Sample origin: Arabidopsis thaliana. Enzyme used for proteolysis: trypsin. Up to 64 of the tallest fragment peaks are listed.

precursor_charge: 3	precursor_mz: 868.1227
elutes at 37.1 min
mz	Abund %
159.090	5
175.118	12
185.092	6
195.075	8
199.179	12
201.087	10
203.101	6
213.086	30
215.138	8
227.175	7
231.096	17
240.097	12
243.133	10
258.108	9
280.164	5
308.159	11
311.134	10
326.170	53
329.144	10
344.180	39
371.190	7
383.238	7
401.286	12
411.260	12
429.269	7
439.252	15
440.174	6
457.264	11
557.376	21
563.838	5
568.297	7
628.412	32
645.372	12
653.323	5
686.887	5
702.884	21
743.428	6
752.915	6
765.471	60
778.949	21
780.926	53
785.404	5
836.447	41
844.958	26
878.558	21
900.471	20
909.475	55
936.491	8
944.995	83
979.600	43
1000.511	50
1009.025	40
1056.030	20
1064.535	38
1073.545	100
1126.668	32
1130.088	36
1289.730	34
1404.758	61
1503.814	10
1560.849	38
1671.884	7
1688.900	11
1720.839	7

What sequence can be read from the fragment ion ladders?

The precursor, m/z 868.1227 with charge state 3+, has neutral mass 2601.346 Da.

y ladder, read from the C-terminal end, beginning with water plus a proton (19.018):
y1 175.118: +156.100 = R
y3 401.286: +226.168 = possibly L/I + L/I
y 557.376: +156.090 = a gap that may be R, or G + V (this step gives no order)
y 628.412: +71.036 = A
y 765.471: +137.059 = H
y 878.558: +113.087 = L/I
y 979.600: +101.042 = T
y 1126.668: +147.068 = F
y 1289.730: +163.062 = Y
y 1404.758: +115.028 = D
y 1503.814: +99.056 = V
y 1560.849: +57.035 = G
y 1688.900: +128.051 = Q
Going from the last y ion to the whole peptide (MH+): 913.45 = unidentified residues

Starting from a proton (1.007), the b series reads from the N-terminus:
b2 231.096: +230.089 = a gap that may be E + T (this step gives no order)
b3 344.180: +113.084 = L/I
b4 457.264: +113.084 = L/I
b 785.404: +328.140 = unidentified residues

From b 785.404, y 1688.900 and the neutral mass: 129.06 = E

The steps fix (230.089 Da)LL(328.140 Da)EQGVDYFTLHA(156.090 Da)(226.168 Da)R, where a mass stands for residues that they leave open. Leu and Ile weigh the same, so both are written L.

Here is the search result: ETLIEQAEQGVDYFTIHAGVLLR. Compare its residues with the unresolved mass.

230.089: ET, 230.090 by calculation
328.140: EQA, 328.138 by calculation
156.090: GV, 156.090 by calculation
226.168: LL, 226.168 by calculation
Peptide mass: 2601.344 Da (calculated).

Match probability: 99%
Annotation: 175.118 = y1; 199.179 = int(LI-CO); 201.087 = int(AE); 203.101 = a2; 213.086 = b2-H2O; 215.138 = int(TL); 227.175 = int(LI); 231.096 = b2; 240.097 = int(EQ-H2O); 243.133 = int(IE); 258.108 = int(EQ); 311.134 = int(EQA-H2O); 326.170 = b3-H2O; 329.144 = int(EQA); 344.180 = b3; 371.190 = int(IEQ); 383.238 = y7++; 401.286 = y3; 429.269 = a4; 439.252 = b4-H2O; 457.264 = b4; 557.376 = y5; 563.838 = y10++; 568.297 = b5-H2O; 628.412 = y6; 645.372 = y11++; 702.884 = y12++; 765.471 = y7; 780.926 = y14++; 785.404 = b7; 836.447 = y15-NH3++; 844.958 = y15++; 878.558 = y8; 900.471 = y16-H2O++; 909.475 = y16++; 936.491 = y17-NH3++; 944.995 = y17++; 979.600 = y9; 1000.511 = y18-NH3++; 1009.025 = y18++; 1064.535 = y19-H2O++; 1073.545 = y19++; 1126.668 = y10; 1130.088 = y20++; 1289.730 = y11; 1404.758 = y12; 1503.814 = y13; 1560.849 = y14; 1671.884 = y15-NH3; 1688.900 = y15